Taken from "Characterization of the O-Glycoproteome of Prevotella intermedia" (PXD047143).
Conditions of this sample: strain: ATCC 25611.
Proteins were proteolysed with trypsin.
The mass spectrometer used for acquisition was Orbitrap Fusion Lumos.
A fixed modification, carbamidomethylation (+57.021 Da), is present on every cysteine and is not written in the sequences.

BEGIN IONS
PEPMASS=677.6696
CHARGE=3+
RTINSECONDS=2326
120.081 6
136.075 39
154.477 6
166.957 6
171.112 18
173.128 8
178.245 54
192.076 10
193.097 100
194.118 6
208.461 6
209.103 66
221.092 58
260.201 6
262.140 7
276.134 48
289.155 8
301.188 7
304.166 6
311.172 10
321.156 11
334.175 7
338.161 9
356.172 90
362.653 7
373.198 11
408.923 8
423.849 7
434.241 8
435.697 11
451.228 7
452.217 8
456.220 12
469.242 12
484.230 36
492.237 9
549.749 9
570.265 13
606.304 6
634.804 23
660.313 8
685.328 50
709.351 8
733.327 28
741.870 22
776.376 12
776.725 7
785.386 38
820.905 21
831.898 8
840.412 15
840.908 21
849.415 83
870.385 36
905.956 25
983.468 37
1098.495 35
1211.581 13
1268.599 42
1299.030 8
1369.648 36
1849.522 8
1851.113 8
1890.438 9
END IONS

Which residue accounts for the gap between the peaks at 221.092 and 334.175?
The spacing comes out at 113.083. That corresponds to leucine or isoleucine (L/I), residue mass 113.084.

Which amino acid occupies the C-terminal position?
It is lysine (K).

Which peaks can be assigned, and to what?
262.140 is y2, 456.220 is y4, 570.265 is y5, 733.327 is y6, 870.385 is y7, 435.697 is y7 2+, 983.468 is y8, 492.237 is y8 2+, 1098.495 is y9, 549.749 is y9 2+, 1211.581 is y10, 1268.599 is y11, 634.804 is y11 2+, 1369.648 is y12, 685.328 is y12 2+, 741.870 is y13 2+, 785.386 is y14 2+, 820.905 is y15 2+, 849.415 is y16 2+, 905.956 is y17 2+, 221.092 is b2, 334.175 is b3, 776.376 is y14-H2O 2+, 840.412 is y16-H2O 2+, 840.908 is y16-NH3 2+, 193.097 is a2, 171.112 is internal LG, 136.075 is Imm-Y

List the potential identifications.
GYLGASLTGLDLHYNGHDK
Probability: 99%
Competing matches: none in contention

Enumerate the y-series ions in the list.
y2, y4, y5, y6, y7, y8, y9, y10, y11, y12, y13, y14, y15, y16 and y17.

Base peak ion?
m/z 193.097 is due to a2, that is, the first 2 residues (GY), charge 1+, minus CO.